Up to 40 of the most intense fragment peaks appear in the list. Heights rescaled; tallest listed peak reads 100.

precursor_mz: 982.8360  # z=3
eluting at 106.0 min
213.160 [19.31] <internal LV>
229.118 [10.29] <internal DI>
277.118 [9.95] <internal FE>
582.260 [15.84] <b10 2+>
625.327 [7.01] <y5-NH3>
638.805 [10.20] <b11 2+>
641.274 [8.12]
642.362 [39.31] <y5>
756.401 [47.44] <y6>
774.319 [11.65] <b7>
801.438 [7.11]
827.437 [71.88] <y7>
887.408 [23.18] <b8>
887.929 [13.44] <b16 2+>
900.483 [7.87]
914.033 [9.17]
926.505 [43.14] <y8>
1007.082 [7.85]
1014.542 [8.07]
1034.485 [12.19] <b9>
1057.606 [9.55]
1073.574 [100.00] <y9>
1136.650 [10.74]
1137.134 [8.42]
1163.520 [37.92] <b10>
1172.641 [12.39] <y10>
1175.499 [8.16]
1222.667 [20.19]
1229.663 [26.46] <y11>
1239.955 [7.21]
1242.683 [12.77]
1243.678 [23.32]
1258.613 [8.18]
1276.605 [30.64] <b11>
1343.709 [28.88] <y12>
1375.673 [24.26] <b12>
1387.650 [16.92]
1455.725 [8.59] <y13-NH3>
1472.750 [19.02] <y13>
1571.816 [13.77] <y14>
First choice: GHSVFMDIFELVVENGVFVANPLQER, 99%
Theoretical neutral mass: 2945.4746 Da; Backbone bonds with an ion: 15 of 25; Protein match: HECT domain E3 ubiquitin protein ligase 4 (Hectd4, E9Q2E4); Taxon: Mus musculus

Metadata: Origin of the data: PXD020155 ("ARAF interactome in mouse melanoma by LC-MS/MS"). The origin of the sample is Mus musculus. The sample: strain: NRAS-mutated mouse melanoma cells; material: cultured melanoma cells; medium: HAM F-12 with 10% fetal bovine serum; extract: anti-ARAF immunoprecipitation, on-bead tryptic digest. Proteolysis was carried out with trypsin. For these measurements the instrument was Q Exactive HF-X and fragmentation was done by HCD.